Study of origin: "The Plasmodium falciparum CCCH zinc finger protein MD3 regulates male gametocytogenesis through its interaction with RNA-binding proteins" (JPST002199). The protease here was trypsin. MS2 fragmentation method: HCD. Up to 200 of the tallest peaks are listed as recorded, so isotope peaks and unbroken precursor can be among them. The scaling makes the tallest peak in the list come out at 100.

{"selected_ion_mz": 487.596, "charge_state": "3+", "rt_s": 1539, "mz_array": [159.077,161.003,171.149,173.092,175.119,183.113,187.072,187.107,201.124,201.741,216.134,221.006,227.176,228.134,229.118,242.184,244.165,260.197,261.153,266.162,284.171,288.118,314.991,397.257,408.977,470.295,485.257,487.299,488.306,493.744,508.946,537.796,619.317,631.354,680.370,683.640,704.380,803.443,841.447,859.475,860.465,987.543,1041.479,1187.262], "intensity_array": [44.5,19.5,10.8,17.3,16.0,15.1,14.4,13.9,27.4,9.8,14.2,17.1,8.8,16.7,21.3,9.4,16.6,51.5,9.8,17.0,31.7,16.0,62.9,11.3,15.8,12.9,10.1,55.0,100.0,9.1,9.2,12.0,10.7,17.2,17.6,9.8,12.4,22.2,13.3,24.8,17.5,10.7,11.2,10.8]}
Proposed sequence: TGEVSKDISFLHK (0.99)
Formula: C65H105N17O21; Monoisotopic mass: 1459.7671 Da; Share of listed intensity explained: 24%; Backbone bonds with an ion: 9 of 12; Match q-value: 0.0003; Measured neutral mass: 1459.766 Da
Annotated peaks:
159.077 → b2+
266.162 → y2-H2O+
284.171 → y2+
288.118 → b3+
397.257 → y3+
537.796 → y9++
631.354 → y5+
680.370 → y12++
841.447 → y7-H2O+
859.475 → y7+
987.543 → y8+